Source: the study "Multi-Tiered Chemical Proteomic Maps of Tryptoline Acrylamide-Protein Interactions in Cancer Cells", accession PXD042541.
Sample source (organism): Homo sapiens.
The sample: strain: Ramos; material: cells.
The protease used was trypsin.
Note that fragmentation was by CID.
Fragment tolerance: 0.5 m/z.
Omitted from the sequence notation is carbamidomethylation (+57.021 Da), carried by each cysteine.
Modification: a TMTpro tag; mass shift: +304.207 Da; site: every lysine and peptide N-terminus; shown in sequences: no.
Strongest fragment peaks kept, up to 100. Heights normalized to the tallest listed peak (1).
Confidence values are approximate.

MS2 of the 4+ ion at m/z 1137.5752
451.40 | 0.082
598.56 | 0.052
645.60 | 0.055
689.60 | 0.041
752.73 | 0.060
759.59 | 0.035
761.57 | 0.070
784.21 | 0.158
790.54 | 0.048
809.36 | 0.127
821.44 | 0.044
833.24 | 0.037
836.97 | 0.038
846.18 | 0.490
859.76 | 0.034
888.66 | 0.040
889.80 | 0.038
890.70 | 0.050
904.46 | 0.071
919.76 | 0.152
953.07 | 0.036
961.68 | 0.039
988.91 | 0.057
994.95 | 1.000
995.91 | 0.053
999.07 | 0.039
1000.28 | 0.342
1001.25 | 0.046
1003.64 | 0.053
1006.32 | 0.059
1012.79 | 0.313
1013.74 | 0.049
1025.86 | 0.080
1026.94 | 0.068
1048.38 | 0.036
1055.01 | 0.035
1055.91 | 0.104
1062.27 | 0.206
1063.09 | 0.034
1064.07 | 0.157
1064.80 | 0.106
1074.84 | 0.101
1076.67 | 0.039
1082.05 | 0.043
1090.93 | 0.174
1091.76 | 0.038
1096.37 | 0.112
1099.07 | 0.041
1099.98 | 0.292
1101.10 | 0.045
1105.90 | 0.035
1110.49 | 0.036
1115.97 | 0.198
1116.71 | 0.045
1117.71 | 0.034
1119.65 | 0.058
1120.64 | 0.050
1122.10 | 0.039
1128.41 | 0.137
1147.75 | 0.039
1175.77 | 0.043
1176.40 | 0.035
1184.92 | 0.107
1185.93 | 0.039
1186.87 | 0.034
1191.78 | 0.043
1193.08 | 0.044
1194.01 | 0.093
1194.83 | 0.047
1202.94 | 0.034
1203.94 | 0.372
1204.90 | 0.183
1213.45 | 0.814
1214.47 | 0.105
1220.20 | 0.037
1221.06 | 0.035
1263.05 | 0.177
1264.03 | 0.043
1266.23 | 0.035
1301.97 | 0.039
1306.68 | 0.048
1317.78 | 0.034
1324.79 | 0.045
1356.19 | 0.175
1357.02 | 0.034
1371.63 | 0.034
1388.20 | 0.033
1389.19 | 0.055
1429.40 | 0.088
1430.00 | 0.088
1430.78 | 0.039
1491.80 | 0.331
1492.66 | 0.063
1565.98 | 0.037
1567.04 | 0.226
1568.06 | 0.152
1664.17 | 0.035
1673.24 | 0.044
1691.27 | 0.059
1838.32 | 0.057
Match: QVINEGEEPENFFWVGIGAQKPYDDDAEYM[Oxidation]K
Probability: 99%
Modifications: oxidation on M30
Chemical formula: C187[13C]21H307N41[15N]6O64S
Precursor mass error: +5.6 ppm
Intensity explained: 44%
Cleavages seen: 18 of 30
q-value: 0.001
Species: Homo sapiens
Measured neutral mass: 4546.272 Da
Marked peaks:
451.40,y(1)
645.60,b(3)
759.59,b(4)
761.57,y(3)
784.21,y(10)++ or y(15)-H2O+++
809.36,y(16)+++
846.18,b(12)++
888.66,b(5)
919.76,b(13)++
961.68,y(5)
1000.28,y(11)++
1012.79,b(14)++
1062.27,b(15)++
1064.07,y(12)++
1076.67,y(6)
1090.93,b(16)++
1099.98,y(13)++
1115.97,y(23)+++
1128.41,y(14)++
1184.92,y(15)++
1213.45,y(16)++
1263.05,y(17)++
1306.68,y(8)
1356.19,y(18)++
1429.40,y(19)++